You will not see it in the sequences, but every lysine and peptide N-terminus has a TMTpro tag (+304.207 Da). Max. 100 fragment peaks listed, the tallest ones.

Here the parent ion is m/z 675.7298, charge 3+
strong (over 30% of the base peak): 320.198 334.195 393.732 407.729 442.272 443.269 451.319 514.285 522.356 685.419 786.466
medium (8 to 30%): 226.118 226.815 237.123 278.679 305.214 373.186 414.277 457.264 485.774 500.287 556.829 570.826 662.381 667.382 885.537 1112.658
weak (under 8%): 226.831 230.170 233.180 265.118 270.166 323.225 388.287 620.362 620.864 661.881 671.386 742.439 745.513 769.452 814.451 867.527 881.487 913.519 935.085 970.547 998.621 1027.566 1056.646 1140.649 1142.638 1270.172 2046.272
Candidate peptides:
#1 HPQFVGGLVTYAK (secure)
Modified residues: only the fixed ones; Chemical formula: C83[13C]14H151N19[15N]4O23; Calculated monoisotopic mass: 2024.1704 Da; Error: -1.4 ppm; Explained intensity: 86%; Bonds covered: 12 of 12; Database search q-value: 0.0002; Taxon: Bdellovibrio bacteriovorus; Measured neutral mass: 2024.168 Da; Order not fixed by the main ion series: none
Assigned peaks:
442.27,b1
514.29,b7++
334.20,b3++
407.73,b4++
522.36,y2
786.47,y4
451.32,y1
685.42,y3
443.27,y5++
457.26,b5++
556.83,y8++
485.77,b6++
570.83,b8++
414.28,a1
885.54,y5
226.12,int PQ
305.21,tag ion
667.38,b3
373.19,int PQF
1112.66,y8
237.12,int TY-CO
662.38,b10-H2O++ 13C
814.45,b4
661.88,b10-H2O++
671.39,y10-NH3++
1140.65,b8
913.52,b5
1027.57,b7
620.86,b9++ 13C
620.36,b9++
265.12,int TY
270.17,b2++
998.62,y6
867.53,y5-H2O
970.55,b6

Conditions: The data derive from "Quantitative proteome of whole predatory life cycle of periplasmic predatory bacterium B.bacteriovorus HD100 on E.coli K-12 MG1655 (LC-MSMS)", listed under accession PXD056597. organism=Bdellovibrio bacteriovorus HD100. Experimental condition: strain: HD100 and K-12 MG1655; material: cell pellet; genotype: wild type; medium: Ca/HEPES buffer. enzyme=trypsin. Run on Orbitrap Fusion Lumos.